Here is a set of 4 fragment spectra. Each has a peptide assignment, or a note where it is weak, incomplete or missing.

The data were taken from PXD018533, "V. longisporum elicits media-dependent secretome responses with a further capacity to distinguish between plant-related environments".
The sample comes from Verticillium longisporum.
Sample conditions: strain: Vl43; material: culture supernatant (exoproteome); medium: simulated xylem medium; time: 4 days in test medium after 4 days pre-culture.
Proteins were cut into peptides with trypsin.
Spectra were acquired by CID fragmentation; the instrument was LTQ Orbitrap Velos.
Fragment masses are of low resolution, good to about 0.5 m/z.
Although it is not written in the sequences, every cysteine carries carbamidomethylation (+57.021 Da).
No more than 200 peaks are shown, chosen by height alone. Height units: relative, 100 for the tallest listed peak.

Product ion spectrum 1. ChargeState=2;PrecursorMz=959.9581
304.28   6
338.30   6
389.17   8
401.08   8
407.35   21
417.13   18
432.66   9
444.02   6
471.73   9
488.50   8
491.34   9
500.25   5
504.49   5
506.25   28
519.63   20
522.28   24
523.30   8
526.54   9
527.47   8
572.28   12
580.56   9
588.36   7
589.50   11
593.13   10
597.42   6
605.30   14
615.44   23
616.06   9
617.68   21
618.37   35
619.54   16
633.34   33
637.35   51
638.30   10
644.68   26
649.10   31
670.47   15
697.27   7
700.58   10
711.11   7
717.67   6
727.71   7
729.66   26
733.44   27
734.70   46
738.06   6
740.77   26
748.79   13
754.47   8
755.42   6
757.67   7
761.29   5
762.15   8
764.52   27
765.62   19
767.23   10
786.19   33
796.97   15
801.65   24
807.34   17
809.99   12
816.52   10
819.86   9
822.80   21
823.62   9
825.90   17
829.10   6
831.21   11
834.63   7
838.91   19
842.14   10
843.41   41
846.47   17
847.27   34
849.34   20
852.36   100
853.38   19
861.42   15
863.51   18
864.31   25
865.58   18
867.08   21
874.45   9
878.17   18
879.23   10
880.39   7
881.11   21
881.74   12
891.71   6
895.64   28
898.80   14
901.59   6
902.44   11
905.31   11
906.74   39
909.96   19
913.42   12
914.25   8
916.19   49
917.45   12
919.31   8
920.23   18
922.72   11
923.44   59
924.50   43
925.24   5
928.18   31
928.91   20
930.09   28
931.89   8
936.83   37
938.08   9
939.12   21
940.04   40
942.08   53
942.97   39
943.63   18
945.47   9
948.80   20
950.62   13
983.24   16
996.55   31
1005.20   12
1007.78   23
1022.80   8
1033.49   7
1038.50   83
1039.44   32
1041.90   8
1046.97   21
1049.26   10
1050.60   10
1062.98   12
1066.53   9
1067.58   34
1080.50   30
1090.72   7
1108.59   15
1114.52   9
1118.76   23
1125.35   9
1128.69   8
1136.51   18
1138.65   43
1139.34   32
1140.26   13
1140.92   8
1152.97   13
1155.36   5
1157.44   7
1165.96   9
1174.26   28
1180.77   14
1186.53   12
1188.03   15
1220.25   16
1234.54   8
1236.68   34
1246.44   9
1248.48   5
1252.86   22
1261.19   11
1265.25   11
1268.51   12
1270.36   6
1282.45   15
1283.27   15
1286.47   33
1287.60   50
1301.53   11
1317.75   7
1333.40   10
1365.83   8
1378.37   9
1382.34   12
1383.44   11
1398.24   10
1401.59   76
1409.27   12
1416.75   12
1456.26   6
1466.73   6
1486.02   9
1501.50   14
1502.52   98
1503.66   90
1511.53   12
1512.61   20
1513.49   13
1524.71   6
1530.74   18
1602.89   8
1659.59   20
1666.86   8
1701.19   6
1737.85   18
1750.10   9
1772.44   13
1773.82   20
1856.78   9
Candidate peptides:
- FGLVTDFTDASQN[+0.9840]DFLK - 90%
- FGLVTDFTDASQ[+0.9840]NDFLK - 10%
The fragments leave the site open.
Matched intensity: 27%
Identified fragments for the leading candidate:
389.17 a4 or y3-H2O
407.35 y3
417.13 b4
500.25 b5-H2O
522.28 y4
523.30 y4 isotope
605.30 a6
633.34 b6
637.35 y5
638.30 y5 isotope
852.36 y7
853.38 y7 isotope
923.44 y8
924.50 y8 isotope
996.55 b9
1038.50 y9
1039.44 y9 isotope
1067.58 b10
1136.51 b11-H2O
1139.34 y10
1140.26 y10 isotope
1286.47 y11
1401.59 y12
1502.52 y13
1503.66 y13 isotope
1512.61 b14
1513.49 b14 isotope

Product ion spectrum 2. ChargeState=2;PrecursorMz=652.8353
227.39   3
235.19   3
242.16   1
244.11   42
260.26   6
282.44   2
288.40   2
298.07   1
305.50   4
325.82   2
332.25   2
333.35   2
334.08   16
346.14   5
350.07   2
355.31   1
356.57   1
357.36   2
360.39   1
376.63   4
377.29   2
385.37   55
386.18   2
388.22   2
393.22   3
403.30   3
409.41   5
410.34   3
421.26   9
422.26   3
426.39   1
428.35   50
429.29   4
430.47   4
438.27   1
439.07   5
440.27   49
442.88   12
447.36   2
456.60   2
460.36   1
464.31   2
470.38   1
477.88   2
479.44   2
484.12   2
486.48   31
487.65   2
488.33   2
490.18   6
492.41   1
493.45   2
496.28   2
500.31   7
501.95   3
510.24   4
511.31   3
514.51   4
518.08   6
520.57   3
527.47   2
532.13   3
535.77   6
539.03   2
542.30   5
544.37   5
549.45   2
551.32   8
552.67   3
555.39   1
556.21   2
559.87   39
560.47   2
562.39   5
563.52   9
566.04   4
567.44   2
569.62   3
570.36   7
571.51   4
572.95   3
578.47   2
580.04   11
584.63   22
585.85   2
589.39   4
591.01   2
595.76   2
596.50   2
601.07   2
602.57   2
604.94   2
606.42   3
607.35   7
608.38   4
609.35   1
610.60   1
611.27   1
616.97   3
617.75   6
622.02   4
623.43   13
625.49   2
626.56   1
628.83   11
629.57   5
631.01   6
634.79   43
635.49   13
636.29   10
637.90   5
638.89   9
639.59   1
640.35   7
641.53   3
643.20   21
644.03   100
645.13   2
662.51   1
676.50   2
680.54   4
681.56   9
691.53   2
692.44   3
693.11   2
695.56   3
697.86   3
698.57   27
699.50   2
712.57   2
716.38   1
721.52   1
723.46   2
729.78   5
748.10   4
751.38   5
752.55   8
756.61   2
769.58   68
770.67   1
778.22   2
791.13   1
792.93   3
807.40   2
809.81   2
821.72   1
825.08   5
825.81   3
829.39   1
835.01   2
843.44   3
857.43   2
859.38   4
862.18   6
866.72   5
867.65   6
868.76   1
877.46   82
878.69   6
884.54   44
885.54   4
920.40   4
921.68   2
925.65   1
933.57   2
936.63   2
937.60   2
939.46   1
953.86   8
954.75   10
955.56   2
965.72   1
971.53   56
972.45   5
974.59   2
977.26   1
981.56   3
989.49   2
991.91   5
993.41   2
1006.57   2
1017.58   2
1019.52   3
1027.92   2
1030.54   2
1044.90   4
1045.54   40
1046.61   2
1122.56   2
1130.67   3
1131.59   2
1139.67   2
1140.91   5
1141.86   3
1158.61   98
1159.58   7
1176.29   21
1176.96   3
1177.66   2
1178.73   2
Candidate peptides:
- [+27.9949]-SAFSDANRPALK - 90%
Matched intensity: 55%
Identified fragments:
260.26 y2
334.08 b3
385.37 y7++
393.22 a4
403.30 b4-H2O
421.26 b4
422.26 b4 isotope
428.35 y4
429.29 y4 isotope
442.88 y8++
486.48 y9++
559.87 y10++
567.44 y5-NH3
580.04 b11++
584.63 y5
607.35 b6
608.38 b6 isotope
644.03 parent-H2O++
681.56 y6-NH3
698.57 y6
699.50 y6 isotope
752.55 y7-NH3
769.58 y7
770.67 y7 isotope
859.38 b8-H2O
877.46 b8
884.54 y8
885.54 y8 isotope
971.53 y9
972.45 y9 isotope
1045.54 b10
1046.61 b10 isotope
1158.61 b11
1159.58 b11 isotope

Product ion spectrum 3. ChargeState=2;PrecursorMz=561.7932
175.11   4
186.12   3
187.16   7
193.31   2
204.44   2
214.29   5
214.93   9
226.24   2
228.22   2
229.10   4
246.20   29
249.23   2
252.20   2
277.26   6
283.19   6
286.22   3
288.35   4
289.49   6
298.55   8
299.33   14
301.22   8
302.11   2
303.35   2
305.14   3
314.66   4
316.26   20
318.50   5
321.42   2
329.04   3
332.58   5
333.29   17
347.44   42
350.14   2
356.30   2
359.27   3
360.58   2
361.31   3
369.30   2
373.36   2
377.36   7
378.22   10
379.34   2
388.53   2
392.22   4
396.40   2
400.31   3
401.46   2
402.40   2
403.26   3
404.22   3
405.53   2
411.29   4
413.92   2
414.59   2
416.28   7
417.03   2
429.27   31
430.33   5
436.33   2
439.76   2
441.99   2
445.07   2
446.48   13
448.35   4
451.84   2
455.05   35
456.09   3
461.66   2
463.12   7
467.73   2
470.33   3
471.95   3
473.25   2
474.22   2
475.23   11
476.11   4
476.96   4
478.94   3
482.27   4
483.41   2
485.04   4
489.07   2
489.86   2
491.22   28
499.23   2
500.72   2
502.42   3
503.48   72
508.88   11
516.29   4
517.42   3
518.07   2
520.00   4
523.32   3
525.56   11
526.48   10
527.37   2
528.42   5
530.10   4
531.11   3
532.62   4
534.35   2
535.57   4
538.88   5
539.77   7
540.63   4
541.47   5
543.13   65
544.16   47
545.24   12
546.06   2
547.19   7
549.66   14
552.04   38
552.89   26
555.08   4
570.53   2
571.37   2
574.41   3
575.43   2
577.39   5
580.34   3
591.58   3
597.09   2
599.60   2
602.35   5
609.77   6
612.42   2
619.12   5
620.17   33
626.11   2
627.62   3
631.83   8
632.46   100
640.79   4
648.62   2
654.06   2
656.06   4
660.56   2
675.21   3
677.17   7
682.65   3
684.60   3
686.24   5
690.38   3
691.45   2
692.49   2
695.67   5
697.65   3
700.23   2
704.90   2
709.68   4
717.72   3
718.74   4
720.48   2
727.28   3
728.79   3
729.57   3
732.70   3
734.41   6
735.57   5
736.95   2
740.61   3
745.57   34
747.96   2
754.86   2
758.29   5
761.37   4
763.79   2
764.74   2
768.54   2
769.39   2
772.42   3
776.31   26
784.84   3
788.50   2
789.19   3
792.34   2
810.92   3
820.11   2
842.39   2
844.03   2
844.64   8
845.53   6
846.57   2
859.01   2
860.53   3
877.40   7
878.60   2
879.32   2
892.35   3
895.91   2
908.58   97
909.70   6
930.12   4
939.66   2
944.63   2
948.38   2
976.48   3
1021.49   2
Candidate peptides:
- N[+0.9840]VYIEGVTAR - 98%
Matched intensity: 38%
Identified fragments:
175.11 y1
187.16 a2
246.20 y2
347.44 y3
361.31 b3-NH3
378.22 b3
379.34 b3 isotope
446.48 y4
455.05 y8++
491.22 b4
503.48 y5
620.17 b5
632.46 y6
745.57 y7
776.31 b7
908.58 y8
909.70 y8 isotope

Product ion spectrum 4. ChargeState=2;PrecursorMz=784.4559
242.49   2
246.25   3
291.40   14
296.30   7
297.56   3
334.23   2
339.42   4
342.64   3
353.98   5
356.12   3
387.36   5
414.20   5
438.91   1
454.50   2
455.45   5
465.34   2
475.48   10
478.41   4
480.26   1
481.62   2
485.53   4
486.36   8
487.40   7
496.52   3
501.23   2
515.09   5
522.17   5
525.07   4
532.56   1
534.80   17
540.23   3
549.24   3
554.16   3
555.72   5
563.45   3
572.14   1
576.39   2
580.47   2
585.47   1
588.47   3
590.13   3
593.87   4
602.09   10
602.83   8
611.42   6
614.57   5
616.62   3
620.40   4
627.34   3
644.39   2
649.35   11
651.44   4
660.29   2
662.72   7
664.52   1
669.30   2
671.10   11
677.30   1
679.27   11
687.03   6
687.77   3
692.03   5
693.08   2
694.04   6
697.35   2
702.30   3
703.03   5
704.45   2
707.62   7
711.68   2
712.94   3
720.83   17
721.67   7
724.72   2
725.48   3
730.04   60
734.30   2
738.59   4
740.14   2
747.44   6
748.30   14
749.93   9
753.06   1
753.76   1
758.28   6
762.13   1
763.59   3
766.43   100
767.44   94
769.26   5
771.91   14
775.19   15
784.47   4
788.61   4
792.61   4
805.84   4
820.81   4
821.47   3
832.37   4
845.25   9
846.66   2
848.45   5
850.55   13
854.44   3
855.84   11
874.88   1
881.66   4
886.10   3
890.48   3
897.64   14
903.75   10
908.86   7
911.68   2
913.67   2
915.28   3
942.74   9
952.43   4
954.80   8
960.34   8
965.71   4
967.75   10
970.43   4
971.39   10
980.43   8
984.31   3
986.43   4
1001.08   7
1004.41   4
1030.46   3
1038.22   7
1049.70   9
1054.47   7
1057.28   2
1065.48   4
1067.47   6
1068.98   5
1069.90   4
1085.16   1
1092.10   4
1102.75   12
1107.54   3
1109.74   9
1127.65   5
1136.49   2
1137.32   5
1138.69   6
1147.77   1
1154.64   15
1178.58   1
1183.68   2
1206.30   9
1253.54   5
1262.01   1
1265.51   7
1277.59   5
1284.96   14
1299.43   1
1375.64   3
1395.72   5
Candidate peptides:
- TAAAVAEGPAIIIVSGK - 55%
Identified fragments:
291.40 y3
414.20 b5
671.10 b8
821.47 b10-H2O
897.64 y9
952.43 b11
1154.64 y12